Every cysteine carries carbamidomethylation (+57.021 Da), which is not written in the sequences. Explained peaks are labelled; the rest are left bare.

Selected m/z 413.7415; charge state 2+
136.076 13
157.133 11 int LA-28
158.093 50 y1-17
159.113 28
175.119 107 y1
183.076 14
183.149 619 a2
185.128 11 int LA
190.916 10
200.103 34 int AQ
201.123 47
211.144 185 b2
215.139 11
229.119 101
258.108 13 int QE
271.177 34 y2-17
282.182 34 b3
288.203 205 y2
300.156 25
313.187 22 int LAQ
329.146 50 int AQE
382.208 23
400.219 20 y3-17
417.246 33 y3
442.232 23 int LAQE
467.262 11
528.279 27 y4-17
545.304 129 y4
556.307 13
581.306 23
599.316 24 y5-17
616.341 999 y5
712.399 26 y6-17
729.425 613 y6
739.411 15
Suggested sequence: PLAQELR
Probability correct: 0.99
Mods: none
Formula: C36H63N11O11
Monoisotopic mass: 825.4709 Da
Mass error: -2.9 ppm
Backbone bonds with an ion: 6 of 6
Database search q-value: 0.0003
Species: Bos taurus
Measured neutral mass: 825.468 Da
Specificity: one end was not made by the enzyme

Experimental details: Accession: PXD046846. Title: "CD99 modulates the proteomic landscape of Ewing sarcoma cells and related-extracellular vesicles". organism=Homo sapiens. Recorded for this sample: strain: TC-71; material: extracellular vesicles from cell culture medium; health: Ewing sarcoma; medium: IMDM with 10% vesicle-depleted fetal bovine serum; time: 24 h conditioning; extract: RIPA lysate, tryptic digest. Enzymatic digestion was performed using trypsin. Run on Q Exactive.